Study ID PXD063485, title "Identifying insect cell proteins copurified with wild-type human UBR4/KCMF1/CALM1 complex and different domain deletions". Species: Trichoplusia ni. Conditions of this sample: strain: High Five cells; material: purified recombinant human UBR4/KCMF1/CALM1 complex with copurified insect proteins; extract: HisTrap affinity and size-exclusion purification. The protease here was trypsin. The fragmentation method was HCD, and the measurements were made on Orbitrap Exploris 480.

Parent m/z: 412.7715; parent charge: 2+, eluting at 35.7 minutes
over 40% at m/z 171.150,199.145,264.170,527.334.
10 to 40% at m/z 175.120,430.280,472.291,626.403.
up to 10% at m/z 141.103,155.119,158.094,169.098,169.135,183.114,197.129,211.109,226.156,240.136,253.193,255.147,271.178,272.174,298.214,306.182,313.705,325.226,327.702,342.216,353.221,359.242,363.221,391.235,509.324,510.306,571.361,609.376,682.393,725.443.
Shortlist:
#1 VVVPAALR [99%]
Mods: none; Formula: C38H69N11O9; Bonds covered: 5 of 7; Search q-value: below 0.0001; From protein: Large ribosomal subunit protein uL13 (LOC113507777, A0A7E5X019); Location: 120-127; Organism: Trichoplusia ni; Observed mass: 823.528 Da; Residues the ladder does not order: A6-L7
Peak labels:
y1	175.120
y3	359.242
y4	430.280
y5	527.334
y5^2+	264.170
y6	626.403
y6^2+	313.705
b2	199.145
b3	298.214
y1-17	158.094
y2-17	271.178
y3-17	342.216
y5-17	510.306
y6-17	609.376
a2	171.150
internal PA-28	141.103
internal PA	169.098
internal VP-28	169.135
internal VP	197.129
internal PAA	240.136
internal PAAL	353.221